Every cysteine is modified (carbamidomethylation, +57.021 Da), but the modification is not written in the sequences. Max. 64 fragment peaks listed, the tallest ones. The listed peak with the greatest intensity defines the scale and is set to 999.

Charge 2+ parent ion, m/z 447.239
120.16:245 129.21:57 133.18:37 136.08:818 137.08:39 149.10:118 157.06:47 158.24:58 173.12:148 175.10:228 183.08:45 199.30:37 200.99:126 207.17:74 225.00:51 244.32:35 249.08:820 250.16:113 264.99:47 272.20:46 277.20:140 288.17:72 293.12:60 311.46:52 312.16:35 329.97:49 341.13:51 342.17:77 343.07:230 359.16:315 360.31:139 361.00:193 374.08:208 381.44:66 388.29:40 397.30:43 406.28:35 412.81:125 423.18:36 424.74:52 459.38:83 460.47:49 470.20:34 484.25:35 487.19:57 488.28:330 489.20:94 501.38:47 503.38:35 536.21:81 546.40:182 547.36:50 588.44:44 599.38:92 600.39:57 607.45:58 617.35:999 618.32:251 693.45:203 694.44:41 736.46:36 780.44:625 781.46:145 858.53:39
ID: LYEEALR
Estimated confidence: high, 99%
Next best: nothing close
Chemical formula: C40H64N10O13; Matched intensity: 58%; Bonds covered: 6 of 6; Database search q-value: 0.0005; Source protein: Phosphoenolpyruvate carboxykinase (ATP) (pckA, A9W382); Species: Methylorubrum extorquens; Neutral mass: 892.463 Da; Stretches of unproven order: none
Explained peaks:
* 175.10 = y1
* 288.17 = y2
* 359.16 = y3
* 488.28 = y4
* 617.35 = y5
* 780.44 = y6
* 277.20 = b2
* 406.28 = b3
* 157.06 = y1-H2O
* 342.17 = y3-NH3
* 470.20 = y4-H2O
* 599.38 = y5-H2O
* 388.29 = b3-H2O
* 249.08 = a2
* 136.08 = Y immonium
* 489.20 = y4 iso1
* 618.32 = y5 iso1
* 781.46 = y6 iso1

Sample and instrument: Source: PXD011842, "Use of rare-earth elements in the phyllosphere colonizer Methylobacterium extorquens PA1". The biological material was derived from Methylorubrum extorquens PA1. Sample conditions: strain: PA1; material: bacterial cells; setting: in planta (Arabidopsis thaliana phyllosphere). Cleavage enzyme: trypsin. The measurements used Orbitrap Fusion as the mass spectrometer and HCD for fragmentation. Low-resolution MS/MS; allow 0.5 m/z on fragment masses.